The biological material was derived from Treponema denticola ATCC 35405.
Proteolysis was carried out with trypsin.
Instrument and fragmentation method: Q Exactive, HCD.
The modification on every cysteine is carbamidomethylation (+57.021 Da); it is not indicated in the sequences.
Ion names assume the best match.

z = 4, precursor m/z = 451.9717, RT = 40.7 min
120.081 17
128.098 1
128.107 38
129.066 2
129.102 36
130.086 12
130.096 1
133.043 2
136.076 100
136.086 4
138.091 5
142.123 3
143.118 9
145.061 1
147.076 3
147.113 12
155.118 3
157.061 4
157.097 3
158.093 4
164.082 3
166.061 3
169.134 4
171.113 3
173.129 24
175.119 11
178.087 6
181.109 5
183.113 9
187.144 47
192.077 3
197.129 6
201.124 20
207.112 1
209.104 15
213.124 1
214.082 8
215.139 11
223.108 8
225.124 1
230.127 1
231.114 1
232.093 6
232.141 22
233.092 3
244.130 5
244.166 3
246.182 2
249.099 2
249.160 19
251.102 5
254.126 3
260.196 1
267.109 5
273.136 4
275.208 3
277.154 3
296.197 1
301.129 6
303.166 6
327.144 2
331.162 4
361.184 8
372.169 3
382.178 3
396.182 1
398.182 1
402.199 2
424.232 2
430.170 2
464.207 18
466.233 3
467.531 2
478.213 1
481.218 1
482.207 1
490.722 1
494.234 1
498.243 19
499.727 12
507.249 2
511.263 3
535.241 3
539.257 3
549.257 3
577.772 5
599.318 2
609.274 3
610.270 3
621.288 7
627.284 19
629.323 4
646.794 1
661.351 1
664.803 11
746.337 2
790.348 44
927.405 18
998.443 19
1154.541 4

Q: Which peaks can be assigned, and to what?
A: 175.119 is y1, 232.141 is y2, 361.184 is y3, 498.243 is y4, 627.284 is y5, 790.348 is y6, 927.405 is y7, 464.207 is y7^2+, 998.443 is y8, 499.727 is y8^2+, 549.257 is y9^2+, 1154.541 is y10, 577.772 is y10^2+, 621.288 is y11^2+, 664.803 is y12^2+, 746.337 is y13^2+, 201.124 is b2, 158.093 is y1-NH3, 481.218 is y4-NH3, 609.274 is y5-H2O, 490.722 is y8-H2O^2+, 183.113 is b2-H2O, 296.197 is b3-H2O, 173.129 is a2, 129.102 is int GV-CO, 143.118 is int VA-CO, 145.061 is int SG, 157.097 is int GV, 171.113 is int VA, 181.109 is int AH-CO, 187.144 is int TL-CO, 197.129 is int TL-H2O, 209.104 is int AH, 214.082 is int SSG-H2O, 215.139 is int TL, 223.108 is int YS-CO, 232.093 is int SSG, 233.092 is int YS-H2O, 244.130 is int SGV, 249.099 is int EH-H2O, 249.160 is int LY-CO, 251.102 is int YS, 267.109 is int EH, 273.136 is int HY-CO, 277.154 is int LY, 301.129 is int HY, 331.162 is int SSGV, 372.169 is int AHY, 430.170 is int HYE, 136.076 is Imm-Y

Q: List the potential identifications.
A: VTLYSSGVAHYEHEGR
Posterior probability: 99%

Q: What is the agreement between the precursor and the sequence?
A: The deviation from the calculated m/z of 451.9708 is +2.0 ppm.